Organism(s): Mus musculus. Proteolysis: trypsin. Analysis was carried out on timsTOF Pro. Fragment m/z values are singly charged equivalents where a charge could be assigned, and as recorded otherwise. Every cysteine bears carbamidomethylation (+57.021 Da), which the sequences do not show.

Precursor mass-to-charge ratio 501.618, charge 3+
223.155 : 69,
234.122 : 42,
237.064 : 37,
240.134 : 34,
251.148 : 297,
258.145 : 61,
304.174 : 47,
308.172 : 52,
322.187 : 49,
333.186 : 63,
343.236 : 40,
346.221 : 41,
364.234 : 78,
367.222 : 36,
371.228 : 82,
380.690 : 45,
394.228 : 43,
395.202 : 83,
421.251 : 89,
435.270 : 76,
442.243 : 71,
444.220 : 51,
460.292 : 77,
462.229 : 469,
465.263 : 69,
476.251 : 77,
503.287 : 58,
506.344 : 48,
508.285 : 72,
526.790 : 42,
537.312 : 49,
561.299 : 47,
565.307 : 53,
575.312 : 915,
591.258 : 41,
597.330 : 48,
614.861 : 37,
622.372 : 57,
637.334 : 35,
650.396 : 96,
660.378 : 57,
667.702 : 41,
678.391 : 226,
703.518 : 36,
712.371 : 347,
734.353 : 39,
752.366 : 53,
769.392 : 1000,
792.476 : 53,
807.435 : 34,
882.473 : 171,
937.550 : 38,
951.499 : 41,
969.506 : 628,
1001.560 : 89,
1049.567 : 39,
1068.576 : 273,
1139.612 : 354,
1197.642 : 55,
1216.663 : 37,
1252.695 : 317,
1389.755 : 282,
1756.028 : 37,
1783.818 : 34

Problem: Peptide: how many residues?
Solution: 14 residues in total.

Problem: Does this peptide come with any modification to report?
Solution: No modifications to list.

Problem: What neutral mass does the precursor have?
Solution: Evaluating 3 × (m/z − 1.00728) gives 1501.832 Da.

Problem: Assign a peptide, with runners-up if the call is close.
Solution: LHLAVSLGHLESAR
Estimated confidence: 99%

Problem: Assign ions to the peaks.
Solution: y3+ (333.186), y4+ (462.229), y5+ (575.312), y6+ (712.371), y7+ (769.392), y8+ (882.473), y9+ (969.506), y10+ (1068.576), y11+ (1139.612), y12+ (1252.695), y13+ (1389.755), b2+ (251.148), b3+ (364.234), b4+ (435.270), y4-H2O+ (444.220), y7-NH3+ (752.366), y9-H2O+ (951.499), y9-H2O++ (476.251), y11-H2O++ (561.299), b3-H2O+ (346.221), a2+ (223.155), int AVS-H2O (240.134), int AVS (258.145), int LGH (308.172), int HLA (322.187), int LAVS (371.228), int SLGH (395.202), int HLAV (421.251)

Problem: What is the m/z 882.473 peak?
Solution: The peak at m/z 882.473 is y8+: the last 8 residues (LGHLESAR), charge 1+.

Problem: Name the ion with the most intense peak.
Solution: m/z 769.392 is assigned as y7+, that is, the last 7 residues (GHLESAR), charge 1+.

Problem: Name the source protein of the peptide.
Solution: Ankyrin repeat domain-containing protein 13A (Ankrd13a, Q80UP5), residues 45 to 58.